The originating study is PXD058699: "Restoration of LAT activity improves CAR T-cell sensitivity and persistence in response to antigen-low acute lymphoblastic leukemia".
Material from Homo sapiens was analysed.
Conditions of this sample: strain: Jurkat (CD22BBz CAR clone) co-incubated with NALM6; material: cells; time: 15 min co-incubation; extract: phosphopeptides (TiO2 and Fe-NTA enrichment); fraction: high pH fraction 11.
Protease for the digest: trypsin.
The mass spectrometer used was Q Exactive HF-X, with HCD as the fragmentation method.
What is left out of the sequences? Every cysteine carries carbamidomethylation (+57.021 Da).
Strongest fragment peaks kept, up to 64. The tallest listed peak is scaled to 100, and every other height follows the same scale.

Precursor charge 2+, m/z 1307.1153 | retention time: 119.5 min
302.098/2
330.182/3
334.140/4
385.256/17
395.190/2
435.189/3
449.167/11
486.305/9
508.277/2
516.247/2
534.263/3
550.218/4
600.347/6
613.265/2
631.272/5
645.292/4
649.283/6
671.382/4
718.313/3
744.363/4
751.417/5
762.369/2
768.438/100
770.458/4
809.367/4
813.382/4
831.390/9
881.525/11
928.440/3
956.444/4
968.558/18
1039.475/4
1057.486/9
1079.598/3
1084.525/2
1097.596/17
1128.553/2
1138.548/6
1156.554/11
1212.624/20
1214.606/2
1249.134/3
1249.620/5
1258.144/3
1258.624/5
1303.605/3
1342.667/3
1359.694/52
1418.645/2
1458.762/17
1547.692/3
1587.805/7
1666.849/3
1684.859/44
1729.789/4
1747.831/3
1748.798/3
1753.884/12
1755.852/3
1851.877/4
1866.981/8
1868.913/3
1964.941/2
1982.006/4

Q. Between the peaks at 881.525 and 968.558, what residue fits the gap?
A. The separation is 87.033, consistent with serine (S) at residue mass 87.032.

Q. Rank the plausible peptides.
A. VTFGEDLS[Phospho]PEVFDESLPANTPLR - very high, 99%

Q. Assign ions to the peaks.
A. 302.098 [internal GED]; 330.182 [b3-H2O]; 334.140 [internal FGE]; 385.256 [y3]; 435.189 [internal TFGE]; 449.167 [internal FGED]; 486.305 [y4]; 516.247 [b5-H2O]; 600.347 [y5]; 631.272 [b6-H2O]; 649.283 [b6]; 671.382 [y6]; 744.363 [b7-H2O]; 751.417 [y7-NH3]; 762.369 [b7]; 768.438 [y7]; 831.390 [b8-H3PO4]; 881.525 [y8]; 928.440 [b9-H3PO4]; 968.558 [y9]; 1057.486 [b10-H3PO4]; 1084.525 [y20-H3PO4++]; 1097.596 [y10]; 1156.554 [b11-H3PO4]; 1212.624 [y11]; 1342.667 [y12-NH3]; 1359.694 [y12]; 1418.645 [b13-H3PO4]; 1458.762 [y13]; 1547.692 [b14-H3PO4]; 1587.805 [y14]; 1666.849 [y15-H2O]; 1684.859 [y15]; 1753.884 [y16-H3PO4]; 1964.941 [y17]; 1982.006 [y18-H3PO4]

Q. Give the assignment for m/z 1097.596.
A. The ion at m/z 1097.596 is y10, corresponding to the last 10 residues (ESLPANTPLR), charge 1+.

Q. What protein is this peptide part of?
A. Cell division cycle-associated protein 2 (CDCA2, Q69YH5), residues 393 to 415.

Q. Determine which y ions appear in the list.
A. y3, y4, y5, y6, y7, y8, y9, y10, y11, y12, y13, y14, y15 and y17.

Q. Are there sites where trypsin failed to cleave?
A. It has none.